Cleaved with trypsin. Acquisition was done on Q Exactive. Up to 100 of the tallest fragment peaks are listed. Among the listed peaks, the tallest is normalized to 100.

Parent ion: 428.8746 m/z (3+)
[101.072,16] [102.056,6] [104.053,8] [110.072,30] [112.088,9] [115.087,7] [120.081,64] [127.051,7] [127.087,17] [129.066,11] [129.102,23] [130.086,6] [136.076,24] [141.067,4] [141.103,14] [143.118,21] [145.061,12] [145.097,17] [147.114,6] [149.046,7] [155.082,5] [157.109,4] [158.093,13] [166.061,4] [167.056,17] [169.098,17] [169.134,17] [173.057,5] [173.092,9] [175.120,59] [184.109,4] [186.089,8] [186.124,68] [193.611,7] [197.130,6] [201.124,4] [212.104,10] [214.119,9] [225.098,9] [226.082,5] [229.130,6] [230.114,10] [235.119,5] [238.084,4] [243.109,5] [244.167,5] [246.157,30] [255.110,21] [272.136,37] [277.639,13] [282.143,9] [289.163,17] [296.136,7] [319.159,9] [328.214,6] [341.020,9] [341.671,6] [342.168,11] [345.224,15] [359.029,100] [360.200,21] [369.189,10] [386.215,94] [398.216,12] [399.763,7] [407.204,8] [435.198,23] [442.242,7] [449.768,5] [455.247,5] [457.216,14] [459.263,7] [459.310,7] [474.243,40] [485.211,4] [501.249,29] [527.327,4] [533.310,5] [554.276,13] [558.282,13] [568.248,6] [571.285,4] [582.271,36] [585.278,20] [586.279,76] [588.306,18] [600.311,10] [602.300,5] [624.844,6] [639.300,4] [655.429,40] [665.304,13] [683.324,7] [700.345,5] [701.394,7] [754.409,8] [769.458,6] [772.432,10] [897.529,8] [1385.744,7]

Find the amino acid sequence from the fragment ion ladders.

Precursor m/z 428.8746 at 3+ works out to 1283.602 Da neutral mass.

Here is the y series, read from the C-terminus and starting from water plus a proton (19.018):
y1 175.120: +156.102 = R
y2 289.163: +114.043 = N
y3 360.200: +71.037 = A
y4 474.243: +114.043 = N
y5 602.300: +128.057 = Q
Taking the last y ion from MH+ leaves 682.31 = an unresolved gap

b series (read from the N-terminus; start 1.007, a proton):
b2 272.136: +271.129 = a gap, perhaps D + R
b3 435.198: +163.062 = Y
b4 582.271: +147.073 = F

Given the precursor mass, the b ion at 582.271 and the y ion at 602.300 break bonds that are 101.05 apart: T

The steps fix [271.129]YFTQNANR, where a mass stands for residues that they leave open.

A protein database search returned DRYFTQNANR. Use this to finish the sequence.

The gap of 271.129 is DR, calculated 271.128.
Calculated mass 1283.601 Da; observed 1283.602 Da.

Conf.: 99%
Fragment matches: immonium Q at 101.072 | immonium R-NH3 at 112.088 | immonium F at 120.081 | immonium Y at 136.076 | y1-H2O at 157.109 | y1-NH3 at 158.093 | y1 at 175.120 | b2-NH3 at 255.110 | b2 at 272.136 | y2 at 289.163 | y3 at 360.200 | a3 at 407.204 | b3 at 435.198 | y4-NH3 at 457.216 | y4 at 474.243 | a4 at 554.276 | b4 at 582.271 | y5-NH3 at 585.278 | y5 at 602.300 | b5-H2O at 665.304